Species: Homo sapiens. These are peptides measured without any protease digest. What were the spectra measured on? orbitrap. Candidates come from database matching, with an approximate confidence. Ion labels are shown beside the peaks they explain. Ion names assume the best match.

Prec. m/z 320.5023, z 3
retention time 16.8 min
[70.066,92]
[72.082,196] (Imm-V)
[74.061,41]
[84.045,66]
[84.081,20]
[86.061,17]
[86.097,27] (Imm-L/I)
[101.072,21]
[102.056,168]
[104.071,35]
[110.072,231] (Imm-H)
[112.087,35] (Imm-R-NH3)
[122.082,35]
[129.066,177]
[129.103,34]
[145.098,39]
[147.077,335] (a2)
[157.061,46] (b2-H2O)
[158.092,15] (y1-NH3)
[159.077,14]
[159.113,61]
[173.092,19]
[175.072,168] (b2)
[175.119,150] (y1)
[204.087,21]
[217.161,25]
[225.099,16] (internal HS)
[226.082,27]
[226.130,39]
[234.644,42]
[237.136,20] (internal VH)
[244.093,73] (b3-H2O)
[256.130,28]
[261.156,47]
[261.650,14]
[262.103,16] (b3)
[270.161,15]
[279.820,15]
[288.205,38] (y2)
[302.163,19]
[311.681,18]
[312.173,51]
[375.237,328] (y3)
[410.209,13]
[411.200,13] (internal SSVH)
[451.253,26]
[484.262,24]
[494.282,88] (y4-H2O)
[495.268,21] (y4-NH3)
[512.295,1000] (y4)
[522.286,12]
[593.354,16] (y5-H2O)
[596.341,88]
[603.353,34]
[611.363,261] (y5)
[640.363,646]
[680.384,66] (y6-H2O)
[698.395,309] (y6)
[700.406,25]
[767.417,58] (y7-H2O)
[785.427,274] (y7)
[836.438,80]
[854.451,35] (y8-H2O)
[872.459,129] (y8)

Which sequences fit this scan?
SSSSVHSIR
How sure: 99%
Not ruled out: -